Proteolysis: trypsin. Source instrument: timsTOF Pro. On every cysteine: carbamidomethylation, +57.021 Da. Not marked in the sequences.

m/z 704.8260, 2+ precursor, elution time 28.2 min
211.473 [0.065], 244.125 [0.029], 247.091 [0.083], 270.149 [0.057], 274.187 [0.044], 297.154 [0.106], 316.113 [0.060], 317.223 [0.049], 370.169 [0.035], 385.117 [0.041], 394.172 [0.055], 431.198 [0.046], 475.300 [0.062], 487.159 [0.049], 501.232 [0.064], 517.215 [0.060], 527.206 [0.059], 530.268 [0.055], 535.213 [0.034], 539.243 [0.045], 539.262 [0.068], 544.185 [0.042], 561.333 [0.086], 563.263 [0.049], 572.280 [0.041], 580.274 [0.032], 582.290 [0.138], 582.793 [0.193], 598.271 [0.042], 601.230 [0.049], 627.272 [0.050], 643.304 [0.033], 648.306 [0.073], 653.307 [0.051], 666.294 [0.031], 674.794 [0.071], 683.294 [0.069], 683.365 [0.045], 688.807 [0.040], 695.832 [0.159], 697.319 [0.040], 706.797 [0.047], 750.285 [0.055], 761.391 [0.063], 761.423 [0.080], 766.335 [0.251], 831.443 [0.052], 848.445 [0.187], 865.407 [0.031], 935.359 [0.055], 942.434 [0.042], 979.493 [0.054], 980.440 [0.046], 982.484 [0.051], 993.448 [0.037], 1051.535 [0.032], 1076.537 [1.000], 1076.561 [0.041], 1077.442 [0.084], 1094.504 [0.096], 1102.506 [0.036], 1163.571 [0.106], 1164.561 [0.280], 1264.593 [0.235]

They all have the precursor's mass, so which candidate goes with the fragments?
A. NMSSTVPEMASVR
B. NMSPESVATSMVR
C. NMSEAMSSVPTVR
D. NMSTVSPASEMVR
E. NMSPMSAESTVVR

E
b and y ions that find a matching peak: 4 for A, 5 for B, 4 for C, 4 for D and 9 for E.

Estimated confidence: 0.90
What each peak is:
m/z 1076.54: y10
m/z 582.79: y11^2 M+1
m/z 848.45: y8
m/z 695.83: prec-H2O^2
m/z 582.29: y11^2
m/z 1163.57: y11
m/z 561.33: y5
m/z 761.42: y7
m/z 530.27: y10-NH3^2
m/z 935.36: b9
m/z 979.49: y9
m/z 274.19: y2
m/z 544.19: b5-NH3